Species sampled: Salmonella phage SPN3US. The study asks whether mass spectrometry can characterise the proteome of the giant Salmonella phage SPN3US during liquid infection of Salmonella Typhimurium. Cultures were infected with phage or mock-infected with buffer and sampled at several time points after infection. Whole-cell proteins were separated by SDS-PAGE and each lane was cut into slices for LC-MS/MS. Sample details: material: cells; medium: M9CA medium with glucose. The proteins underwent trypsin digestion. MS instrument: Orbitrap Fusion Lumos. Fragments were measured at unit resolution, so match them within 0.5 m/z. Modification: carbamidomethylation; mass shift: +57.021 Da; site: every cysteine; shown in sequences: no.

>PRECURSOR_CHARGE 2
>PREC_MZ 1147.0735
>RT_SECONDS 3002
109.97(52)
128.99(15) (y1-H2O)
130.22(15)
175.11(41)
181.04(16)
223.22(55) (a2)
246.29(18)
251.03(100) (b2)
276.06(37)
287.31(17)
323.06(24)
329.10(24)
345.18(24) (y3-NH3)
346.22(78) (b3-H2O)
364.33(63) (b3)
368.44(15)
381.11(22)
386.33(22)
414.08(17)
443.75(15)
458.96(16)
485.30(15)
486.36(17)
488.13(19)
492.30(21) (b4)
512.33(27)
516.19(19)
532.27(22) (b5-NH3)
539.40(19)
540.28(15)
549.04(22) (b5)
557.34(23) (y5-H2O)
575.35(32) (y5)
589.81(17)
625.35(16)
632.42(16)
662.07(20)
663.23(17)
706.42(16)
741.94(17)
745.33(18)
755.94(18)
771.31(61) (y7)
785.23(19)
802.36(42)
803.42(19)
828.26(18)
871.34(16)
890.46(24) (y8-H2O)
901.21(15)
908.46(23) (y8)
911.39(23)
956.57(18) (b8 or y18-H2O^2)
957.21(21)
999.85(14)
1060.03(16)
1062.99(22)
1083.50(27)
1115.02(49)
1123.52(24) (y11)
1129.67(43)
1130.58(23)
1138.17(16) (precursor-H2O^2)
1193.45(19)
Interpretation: HIIQGPM[Oxidation]YDVSGAHPVNVTNK
Confidence in the match: probable
Error: +0.2 ppm; Cleavages seen: 8 of 20; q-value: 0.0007